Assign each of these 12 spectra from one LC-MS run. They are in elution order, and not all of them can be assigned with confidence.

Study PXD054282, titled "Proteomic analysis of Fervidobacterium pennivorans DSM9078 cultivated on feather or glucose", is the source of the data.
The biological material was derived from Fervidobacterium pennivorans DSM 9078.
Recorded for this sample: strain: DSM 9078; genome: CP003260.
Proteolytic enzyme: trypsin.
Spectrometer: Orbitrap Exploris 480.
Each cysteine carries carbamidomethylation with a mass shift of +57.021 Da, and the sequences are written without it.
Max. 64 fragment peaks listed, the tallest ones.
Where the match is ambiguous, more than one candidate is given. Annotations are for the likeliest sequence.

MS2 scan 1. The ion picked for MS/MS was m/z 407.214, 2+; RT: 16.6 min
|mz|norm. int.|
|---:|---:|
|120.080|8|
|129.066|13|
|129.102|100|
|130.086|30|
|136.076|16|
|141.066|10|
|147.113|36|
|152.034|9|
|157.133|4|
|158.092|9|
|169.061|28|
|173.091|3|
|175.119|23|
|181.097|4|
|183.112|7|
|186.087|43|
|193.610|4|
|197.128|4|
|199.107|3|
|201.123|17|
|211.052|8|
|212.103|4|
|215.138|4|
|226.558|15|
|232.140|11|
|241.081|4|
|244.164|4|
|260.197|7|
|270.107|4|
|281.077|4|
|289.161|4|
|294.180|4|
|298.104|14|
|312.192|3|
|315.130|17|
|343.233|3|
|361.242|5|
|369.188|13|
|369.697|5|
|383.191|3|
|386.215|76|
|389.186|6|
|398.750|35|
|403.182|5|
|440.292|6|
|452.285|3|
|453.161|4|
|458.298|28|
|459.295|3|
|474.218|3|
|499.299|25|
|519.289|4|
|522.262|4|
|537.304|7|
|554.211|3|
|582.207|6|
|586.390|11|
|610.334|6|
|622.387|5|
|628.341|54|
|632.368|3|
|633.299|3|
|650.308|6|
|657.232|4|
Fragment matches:
m/z 158.092: a(2)
m/z 169.061: b(2)-NH3
m/z 175.119: y(1)
m/z 186.087: b(2)
m/z 289.161: y(2)
m/z 298.104: b(3)-NH3
m/z 315.130: b(3)
m/z 369.188: y(3)-NH3
m/z 369.697: y(6)-H2O++
m/z 386.215: y(3)
m/z 499.299: y(4)
m/z 610.334: y(5)-H2O
m/z 628.341: y(5)
First choice: GQEIPNR
Assignment confidence: good, 85%
Not ruled out: n/a

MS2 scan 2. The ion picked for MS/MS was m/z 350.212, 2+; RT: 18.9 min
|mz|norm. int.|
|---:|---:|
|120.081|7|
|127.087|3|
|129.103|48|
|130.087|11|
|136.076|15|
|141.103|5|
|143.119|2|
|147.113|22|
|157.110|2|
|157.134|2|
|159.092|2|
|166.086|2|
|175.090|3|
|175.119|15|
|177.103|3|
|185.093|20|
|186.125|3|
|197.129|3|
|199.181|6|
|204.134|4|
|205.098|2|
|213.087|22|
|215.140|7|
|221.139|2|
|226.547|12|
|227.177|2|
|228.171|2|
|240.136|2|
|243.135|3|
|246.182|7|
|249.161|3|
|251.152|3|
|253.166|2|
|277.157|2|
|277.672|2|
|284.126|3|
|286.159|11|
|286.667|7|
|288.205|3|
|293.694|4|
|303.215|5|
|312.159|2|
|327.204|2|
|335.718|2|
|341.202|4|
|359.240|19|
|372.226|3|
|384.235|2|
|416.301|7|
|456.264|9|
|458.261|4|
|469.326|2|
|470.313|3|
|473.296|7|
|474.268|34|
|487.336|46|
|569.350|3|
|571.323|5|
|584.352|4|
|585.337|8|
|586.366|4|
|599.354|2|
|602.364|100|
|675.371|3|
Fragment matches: none made
First choice: no peptide assigned

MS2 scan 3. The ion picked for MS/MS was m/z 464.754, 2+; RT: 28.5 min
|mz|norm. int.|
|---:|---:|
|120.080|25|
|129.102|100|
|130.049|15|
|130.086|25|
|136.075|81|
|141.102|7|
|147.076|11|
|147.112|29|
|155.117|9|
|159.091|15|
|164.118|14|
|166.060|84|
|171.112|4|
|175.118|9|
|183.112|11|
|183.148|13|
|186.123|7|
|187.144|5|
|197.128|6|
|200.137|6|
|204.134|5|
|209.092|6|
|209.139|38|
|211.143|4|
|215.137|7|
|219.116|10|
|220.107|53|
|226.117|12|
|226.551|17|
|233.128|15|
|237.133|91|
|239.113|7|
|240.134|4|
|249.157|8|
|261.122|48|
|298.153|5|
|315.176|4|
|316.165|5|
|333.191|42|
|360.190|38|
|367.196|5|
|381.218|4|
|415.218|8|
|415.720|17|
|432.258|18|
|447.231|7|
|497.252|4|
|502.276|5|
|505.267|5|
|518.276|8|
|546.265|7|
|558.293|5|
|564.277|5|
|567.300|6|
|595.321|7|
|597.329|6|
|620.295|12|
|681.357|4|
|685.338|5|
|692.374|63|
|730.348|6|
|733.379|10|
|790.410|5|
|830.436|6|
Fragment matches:
m/z 129.102: y(1)-H2O
m/z 130.086: y(1)-NH3
m/z 136.075: immonium Y
m/z 147.112: y(1)
m/z 159.091: immonium W
m/z 209.139: a(2)
m/z 237.133: b(2)
m/z 316.165: y(2)-NH3
m/z 333.191: y(2)
m/z 360.190: int PYV
m/z 415.218: y(6)++
m/z 432.258: y(3)
m/z 497.252: b(4)
m/z 546.265: int PYVW
m/z 595.321: y(4)
m/z 692.374: y(5)
First choice: VHPYVWK
Assignment confidence: firm, 98%
Not ruled out: n/a

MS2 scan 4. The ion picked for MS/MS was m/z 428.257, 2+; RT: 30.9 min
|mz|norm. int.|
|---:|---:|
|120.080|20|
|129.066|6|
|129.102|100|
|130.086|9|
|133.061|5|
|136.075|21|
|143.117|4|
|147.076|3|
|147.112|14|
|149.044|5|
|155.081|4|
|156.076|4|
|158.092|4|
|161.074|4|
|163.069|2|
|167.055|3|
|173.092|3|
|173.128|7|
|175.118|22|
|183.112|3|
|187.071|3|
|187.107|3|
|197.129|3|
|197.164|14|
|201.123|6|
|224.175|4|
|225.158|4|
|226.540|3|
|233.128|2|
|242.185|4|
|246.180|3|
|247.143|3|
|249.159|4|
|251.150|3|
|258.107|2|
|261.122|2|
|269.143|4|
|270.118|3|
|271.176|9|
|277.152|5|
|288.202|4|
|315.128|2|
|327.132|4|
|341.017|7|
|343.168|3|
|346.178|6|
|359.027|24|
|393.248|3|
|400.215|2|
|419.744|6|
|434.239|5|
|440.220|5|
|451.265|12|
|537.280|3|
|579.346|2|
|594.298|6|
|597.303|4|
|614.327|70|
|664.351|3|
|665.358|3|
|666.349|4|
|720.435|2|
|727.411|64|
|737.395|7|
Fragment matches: none made
First choice: none found

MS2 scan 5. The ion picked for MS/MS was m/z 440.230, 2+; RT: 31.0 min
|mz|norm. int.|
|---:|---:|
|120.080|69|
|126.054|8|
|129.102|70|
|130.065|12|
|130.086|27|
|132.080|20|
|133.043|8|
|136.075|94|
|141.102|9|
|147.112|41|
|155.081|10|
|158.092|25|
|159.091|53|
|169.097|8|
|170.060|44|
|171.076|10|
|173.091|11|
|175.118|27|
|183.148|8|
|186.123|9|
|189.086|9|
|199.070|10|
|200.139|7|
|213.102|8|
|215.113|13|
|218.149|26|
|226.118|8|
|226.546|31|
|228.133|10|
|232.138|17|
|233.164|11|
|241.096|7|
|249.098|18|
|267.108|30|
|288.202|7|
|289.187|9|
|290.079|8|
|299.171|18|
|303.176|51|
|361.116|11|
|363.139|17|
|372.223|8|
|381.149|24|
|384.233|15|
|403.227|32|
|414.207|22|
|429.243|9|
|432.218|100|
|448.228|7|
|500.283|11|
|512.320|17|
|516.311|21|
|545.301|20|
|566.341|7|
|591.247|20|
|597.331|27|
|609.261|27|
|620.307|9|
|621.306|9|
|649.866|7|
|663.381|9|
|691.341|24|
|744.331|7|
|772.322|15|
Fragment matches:
m/z 120.080: immonium F
m/z 129.102: y(1)-H2O
m/z 130.086: y(1)-NH3
m/z 147.112: y(1)
m/z 189.086: a(2)
m/z 199.070: b(2)-H2O
m/z 200.139: y(2)-H2O
m/z 218.149: y(2)
m/z 289.187: y(3)
m/z 403.227: y(4)
m/z 516.311: y(5)
m/z 663.381: y(6)
First choice: ESFINAAK
Assignment confidence: good, 95%
Not ruled out: n/a
Probable co-eluting peptide: EHNIDYIEAGR/3 at m/z 439.54, with y(1) 175.118, y(2) 232.138, b(2) 267.108, y(3) 303.176, b(3) 381.149, y(4) 432.218, y(5) 545.301, b(5) 609.261, b(6) 772.322

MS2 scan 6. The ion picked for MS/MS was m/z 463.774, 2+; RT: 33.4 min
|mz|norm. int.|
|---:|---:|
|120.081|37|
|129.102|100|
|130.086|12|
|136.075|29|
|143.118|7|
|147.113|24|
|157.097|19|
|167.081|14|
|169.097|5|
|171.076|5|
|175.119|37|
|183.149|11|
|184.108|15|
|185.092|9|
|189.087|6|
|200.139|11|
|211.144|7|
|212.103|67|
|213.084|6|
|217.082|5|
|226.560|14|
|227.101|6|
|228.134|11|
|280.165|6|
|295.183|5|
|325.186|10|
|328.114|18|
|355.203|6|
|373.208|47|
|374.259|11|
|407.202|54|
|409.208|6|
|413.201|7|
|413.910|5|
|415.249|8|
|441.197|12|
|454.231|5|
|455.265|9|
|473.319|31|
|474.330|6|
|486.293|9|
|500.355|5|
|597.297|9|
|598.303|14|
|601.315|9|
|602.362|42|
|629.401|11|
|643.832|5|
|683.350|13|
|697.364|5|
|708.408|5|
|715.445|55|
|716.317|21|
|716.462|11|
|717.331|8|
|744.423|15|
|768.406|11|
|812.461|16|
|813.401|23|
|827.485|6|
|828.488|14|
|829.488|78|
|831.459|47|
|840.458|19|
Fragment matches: none made
First choice: unidentified
Some peaks fit a peptide that may have been co-isolated: LPDDIPEK/2 at m/z 463.74, with y(1) 147.113, b(2) 211.144, y(3) 373.208, b(4) 441.197, y(4) 486.293, y(5) 601.315, y(7) 813.401

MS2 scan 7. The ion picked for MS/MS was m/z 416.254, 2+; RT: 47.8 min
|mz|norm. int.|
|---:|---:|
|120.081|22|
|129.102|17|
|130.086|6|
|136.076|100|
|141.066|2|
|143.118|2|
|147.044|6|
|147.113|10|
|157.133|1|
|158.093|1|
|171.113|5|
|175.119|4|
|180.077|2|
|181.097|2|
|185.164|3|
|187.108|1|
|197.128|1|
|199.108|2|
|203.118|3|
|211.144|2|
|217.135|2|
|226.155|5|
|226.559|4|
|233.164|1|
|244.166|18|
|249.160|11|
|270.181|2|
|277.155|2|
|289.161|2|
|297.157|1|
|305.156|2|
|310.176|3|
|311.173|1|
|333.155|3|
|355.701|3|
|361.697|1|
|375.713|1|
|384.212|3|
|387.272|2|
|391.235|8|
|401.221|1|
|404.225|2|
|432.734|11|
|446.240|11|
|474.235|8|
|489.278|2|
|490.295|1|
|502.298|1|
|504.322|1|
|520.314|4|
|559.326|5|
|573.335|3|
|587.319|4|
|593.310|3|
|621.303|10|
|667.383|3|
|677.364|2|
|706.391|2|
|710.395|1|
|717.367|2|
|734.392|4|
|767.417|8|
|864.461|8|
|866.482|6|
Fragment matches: none made
First choice: unidentified
Some peaks fit a peptide that may have been co-isolated: IGVIVGHADIVR/3 at m/z 416.92, with b(2) 171.113, y(1) 175.119, b(3) 270.181, y(3) 387.272, y(4) 502.298, y(5) 573.335, y(6) 710.395, y(7) 767.417, y(8) 866.482

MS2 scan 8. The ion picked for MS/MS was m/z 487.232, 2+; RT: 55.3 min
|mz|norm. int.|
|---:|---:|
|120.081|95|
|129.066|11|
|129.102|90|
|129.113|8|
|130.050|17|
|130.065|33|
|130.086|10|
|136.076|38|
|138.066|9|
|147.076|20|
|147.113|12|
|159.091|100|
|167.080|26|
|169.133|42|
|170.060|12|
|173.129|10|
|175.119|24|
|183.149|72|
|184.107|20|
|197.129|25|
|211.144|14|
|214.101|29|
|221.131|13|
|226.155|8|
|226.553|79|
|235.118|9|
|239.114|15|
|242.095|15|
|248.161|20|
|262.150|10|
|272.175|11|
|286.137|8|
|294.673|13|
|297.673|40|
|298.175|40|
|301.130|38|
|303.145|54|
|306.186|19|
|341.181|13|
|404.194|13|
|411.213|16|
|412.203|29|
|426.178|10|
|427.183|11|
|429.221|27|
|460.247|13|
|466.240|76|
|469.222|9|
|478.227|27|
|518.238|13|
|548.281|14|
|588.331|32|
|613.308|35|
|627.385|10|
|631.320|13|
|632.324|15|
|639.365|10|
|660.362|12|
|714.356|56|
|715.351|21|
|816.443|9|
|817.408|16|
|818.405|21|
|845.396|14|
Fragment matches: none made
First choice: not identified

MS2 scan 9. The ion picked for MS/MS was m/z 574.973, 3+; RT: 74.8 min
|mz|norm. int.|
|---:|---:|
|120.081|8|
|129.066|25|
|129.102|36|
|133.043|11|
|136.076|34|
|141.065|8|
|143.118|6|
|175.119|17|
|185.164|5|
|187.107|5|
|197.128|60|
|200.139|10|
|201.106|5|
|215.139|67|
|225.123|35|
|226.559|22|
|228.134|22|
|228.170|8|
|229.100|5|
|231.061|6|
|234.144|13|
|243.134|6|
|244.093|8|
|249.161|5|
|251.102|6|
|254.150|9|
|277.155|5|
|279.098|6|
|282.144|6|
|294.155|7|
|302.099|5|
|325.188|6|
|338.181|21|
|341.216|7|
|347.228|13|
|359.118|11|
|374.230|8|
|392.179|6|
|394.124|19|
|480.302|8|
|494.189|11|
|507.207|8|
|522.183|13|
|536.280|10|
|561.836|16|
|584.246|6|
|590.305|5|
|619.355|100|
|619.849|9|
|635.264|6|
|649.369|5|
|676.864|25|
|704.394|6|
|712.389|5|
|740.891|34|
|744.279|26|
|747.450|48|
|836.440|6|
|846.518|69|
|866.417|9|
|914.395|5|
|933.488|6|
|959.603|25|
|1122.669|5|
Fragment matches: none made
First choice: none found
Some peaks fit a peptide that may have been co-isolated: GVHIEICGICMDYR/3 at m/z 574.93, with y(1) 175.119, b(3) 294.155, y(2) 338.181, b(5) 536.280, y(4) 584.246, b(6) 649.369, y(5) 744.279, b(8) 866.417

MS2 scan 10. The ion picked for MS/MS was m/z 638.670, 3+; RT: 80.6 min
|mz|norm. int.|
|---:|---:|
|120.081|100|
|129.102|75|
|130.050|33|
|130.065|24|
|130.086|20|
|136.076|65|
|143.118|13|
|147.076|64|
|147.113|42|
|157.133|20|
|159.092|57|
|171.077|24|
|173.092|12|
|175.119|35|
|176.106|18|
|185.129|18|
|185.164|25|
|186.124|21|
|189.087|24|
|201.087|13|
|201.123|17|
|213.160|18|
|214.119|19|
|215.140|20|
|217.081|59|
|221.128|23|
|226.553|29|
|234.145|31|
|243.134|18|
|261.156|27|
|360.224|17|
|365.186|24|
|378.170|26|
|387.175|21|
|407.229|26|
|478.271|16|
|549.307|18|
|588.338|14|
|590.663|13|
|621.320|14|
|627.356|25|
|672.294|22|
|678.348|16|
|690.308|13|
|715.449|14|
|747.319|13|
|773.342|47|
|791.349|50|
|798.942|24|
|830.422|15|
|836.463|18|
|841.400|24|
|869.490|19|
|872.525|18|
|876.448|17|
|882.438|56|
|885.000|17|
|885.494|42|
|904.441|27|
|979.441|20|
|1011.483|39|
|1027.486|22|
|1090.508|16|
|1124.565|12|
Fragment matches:
m/z 129.102: y(1)-H2O
m/z 130.086: y(1)-NH3
m/z 147.113: y(1)
m/z 159.092: immonium W
m/z 189.087: a(2)
m/z 217.081: b(2)
m/z 261.156: y(2)
m/z 360.224: y(3)
m/z 798.942: y(13)++
First choice: TDTPERWEALELIVNK
Assignment confidence: fair, 80%
Not ruled out: n/a

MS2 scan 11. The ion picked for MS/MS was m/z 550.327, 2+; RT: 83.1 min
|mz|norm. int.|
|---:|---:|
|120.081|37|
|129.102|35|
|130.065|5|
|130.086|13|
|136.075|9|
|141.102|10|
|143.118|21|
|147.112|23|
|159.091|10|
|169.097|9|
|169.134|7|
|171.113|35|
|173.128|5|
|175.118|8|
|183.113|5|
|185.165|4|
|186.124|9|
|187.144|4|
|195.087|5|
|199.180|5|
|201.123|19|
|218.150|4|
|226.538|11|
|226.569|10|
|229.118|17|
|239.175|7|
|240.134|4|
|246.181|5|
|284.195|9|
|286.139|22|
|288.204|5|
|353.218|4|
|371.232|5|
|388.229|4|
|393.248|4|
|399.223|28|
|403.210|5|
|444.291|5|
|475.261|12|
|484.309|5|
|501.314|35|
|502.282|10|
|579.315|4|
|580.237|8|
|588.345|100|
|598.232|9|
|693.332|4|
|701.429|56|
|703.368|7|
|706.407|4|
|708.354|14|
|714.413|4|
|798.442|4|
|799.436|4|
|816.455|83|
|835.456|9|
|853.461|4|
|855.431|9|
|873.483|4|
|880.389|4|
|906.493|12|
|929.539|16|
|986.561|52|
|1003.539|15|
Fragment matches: none made
First choice: none found

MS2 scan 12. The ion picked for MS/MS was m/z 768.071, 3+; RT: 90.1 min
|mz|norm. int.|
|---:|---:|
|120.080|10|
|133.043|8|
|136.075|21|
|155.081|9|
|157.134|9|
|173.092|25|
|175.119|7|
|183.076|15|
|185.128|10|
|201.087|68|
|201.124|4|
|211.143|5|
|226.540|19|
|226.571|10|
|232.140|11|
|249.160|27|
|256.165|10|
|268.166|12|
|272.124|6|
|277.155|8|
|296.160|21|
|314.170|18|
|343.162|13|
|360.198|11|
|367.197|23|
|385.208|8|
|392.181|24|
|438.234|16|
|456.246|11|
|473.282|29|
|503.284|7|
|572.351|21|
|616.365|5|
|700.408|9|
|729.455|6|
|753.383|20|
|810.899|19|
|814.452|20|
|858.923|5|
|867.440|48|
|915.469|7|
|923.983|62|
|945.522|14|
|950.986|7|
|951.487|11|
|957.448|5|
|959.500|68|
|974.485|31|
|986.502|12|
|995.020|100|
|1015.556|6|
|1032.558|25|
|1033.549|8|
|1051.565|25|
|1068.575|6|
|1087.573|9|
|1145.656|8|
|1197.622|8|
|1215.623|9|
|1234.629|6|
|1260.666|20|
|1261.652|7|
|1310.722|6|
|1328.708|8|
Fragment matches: none made
First choice: unassigned
Some peaks fit a peptide that may have been co-isolated: QAIAALIDRDFICNQVLQGR/3 at m/z 767.74, with y(1) 175.119, y(2) 232.140, y(3) 360.198, y(4) 473.282, y(5) 572.351, y(6) 700.408, y(7) 814.452, y(8) 974.485, y(9) 1087.573, y(10) 1234.629